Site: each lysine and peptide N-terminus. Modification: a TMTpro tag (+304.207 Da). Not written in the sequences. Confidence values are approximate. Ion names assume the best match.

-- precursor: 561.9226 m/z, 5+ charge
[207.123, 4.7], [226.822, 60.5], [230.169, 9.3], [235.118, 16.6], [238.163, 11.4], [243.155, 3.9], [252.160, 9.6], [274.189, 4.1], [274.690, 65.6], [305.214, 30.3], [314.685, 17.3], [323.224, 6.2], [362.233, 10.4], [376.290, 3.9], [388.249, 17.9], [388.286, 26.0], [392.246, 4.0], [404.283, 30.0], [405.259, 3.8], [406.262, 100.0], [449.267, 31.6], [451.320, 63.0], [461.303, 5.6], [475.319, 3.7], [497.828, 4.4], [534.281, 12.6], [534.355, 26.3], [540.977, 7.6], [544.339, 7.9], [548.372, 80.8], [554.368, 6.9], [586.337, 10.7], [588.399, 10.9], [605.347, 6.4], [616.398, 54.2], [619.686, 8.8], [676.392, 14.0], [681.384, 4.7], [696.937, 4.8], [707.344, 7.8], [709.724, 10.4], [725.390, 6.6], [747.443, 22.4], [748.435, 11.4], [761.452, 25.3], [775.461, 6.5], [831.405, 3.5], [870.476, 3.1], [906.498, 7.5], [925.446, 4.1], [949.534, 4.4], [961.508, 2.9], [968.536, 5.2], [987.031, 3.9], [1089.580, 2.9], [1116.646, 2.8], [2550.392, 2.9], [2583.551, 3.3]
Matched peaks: y1 = 451.320, y2 = 548.372, y2++ = 274.690, y5 = 949.534, b1 = 406.262, b3 = 616.398, b4 = 747.443, b8++ = 761.452, b11+++ = 619.686, a2 = 475.319, a3 = 588.399, int(PH-CO) = 207.123, int(PH) = 235.118, int(NEK) = 676.392, int(VNEK) = 775.461, tag ion = 305.214
Likeliest peptide: TPIMVNEKPHTWTNPK
Probability: 99%
Could also be: nothing close
PTMs: only the fixed ones
Formula: C109[13C]21H208N26[15N]6O33S
Monoisotopic mass: 2804.5829 Da
Intensity explained: 55%
Backbone bonds with an ion: 7 of 15
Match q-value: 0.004
Protein match: Lipoprotein (Bd3070, Q6MIS8)
Protein positions: 159-174
Residues whose order the peaks leave open: P2-I3, V5-K8, P9-T11, W12-N14

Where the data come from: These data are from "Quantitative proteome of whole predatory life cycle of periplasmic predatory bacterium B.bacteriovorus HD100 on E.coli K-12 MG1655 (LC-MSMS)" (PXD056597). The sample material stems from Bdellovibrio bacteriovorus HD100. Recorded for this sample: strain: HD100 and K-12 MG1655; material: cell pellet; genotype: wild type; medium: Ca/HEPES buffer. Proteins were proteolysed with trypsin. Acquired on Orbitrap Fusion Lumos.